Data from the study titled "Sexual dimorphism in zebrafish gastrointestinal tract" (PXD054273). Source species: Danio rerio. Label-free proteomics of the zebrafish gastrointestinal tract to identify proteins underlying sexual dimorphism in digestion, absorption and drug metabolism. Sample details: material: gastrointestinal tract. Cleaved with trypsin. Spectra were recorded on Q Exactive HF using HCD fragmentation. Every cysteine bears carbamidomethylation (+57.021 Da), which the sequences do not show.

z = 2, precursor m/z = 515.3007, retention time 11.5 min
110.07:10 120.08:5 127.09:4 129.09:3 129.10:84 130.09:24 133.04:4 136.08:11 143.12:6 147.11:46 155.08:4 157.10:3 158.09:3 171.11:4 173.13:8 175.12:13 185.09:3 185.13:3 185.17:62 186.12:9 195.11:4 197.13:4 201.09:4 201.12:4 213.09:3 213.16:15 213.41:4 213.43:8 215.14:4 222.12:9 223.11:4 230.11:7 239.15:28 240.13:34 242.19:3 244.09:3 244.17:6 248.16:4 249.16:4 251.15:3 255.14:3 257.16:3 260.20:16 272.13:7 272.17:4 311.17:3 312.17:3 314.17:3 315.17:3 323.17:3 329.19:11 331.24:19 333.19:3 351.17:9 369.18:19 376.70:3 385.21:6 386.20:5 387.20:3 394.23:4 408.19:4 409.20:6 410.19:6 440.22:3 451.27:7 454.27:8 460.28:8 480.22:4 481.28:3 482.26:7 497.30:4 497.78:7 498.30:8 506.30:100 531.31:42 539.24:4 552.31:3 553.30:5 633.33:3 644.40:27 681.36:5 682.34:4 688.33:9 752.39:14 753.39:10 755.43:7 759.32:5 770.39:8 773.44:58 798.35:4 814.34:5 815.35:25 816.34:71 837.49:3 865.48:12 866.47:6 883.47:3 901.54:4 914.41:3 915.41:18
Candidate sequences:
1. QKEIAEALK, probability 0.99
Modified residues: none | Theoretical neutral mass: 1028.5866 Da | Mass error: +0.2 ppm | Protein's organism: Danio rerio | Observed mass: 1028.587 Da | Order not shown by the fragments: none
Matched peaks:
147.11,y1
260.20,y2
331.24,y3
460.28,y4
531.31,y5
644.40,y6
773.44,y7
901.54,y8
451.27,y8²⁺
257.16,b2
386.20,b3
129.10,y1-H2O
130.09,y1-NH3
242.19,y2-H2O
755.43,y7-H2O
239.15,b2-H2O
240.13,b2-NH3
369.18,b3-NH3
481.28,b4-H2O
482.26,b4-NH3
552.31,b5-H2O
553.30,b5-NH3
681.36,b6-H2O
682.34,b6-NH3
752.39,b7-H2O
753.39,b7-NH3
376.70,b7-H2O²⁺
865.48,b8-H2O
866.47,b8-NH3
506.30,p-H2O²⁺
185.13,int(IA)
201.09,int(AE)
272.13,int(AEA)
314.17,int(EIA)
385.21,int(IAEA)